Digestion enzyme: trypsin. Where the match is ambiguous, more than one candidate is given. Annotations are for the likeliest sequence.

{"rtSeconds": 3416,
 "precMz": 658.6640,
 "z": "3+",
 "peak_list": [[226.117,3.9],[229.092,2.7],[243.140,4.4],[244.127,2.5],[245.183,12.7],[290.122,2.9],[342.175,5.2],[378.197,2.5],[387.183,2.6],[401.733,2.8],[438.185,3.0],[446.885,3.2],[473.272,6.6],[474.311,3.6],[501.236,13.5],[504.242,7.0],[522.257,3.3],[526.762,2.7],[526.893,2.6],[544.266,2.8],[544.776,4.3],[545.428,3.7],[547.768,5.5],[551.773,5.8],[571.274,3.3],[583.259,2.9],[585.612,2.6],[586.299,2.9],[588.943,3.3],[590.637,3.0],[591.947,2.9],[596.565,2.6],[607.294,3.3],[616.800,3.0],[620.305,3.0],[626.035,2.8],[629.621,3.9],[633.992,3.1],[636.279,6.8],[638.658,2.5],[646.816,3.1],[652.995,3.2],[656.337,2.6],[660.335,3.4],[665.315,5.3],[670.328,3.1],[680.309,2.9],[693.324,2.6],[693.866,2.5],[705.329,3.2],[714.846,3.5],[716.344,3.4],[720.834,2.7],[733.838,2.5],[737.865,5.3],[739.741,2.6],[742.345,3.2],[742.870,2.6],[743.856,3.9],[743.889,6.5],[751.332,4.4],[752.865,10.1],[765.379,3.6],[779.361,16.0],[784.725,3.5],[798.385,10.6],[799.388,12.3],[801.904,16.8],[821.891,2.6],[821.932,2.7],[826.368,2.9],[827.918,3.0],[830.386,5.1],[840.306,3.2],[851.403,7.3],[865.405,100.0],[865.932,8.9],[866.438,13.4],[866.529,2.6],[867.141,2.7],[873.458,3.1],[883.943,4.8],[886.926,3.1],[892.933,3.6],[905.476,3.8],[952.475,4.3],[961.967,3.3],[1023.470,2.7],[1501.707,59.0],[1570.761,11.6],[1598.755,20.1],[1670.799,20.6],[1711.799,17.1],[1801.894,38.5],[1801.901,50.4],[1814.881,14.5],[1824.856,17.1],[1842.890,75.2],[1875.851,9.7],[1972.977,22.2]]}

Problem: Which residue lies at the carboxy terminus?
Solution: It is leucine or isoleucine (L/I).

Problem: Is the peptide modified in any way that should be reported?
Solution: No reportable modification.

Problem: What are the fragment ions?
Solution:
mz,ion
245.183,y2 +LI
473.272,y4 +PM
693.866,y11(2+)
801.904,y13(2+) +TD
865.932,y14(2+) +Q
1801.901,y15 +A
244.127,b3 +ATA
547.768,b10(2+)
1501.707,b13 +PFY
1598.755,b14 +P
865.405,b15(2+) +M
1842.890,b16 +L
742.870,y12-17(2+)
892.933,y15-17(2+)
226.117,b3-18
742.345,b13-18(2+)
1711.799,b15-18
1824.856,b16-18
1570.761,a14
1814.881,a16
652.995,precursor-17(3+)
636.279,int PFYPM
866.438,y14(2+) isotope

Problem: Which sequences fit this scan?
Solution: ATAQTDNVHRPFYPMLI (99%)

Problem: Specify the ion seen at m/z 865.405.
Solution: The ion b15(2+) accounts for m/z 865.405: the first 15 residues (ATAQTDNVHRPFYPM), charge 2+.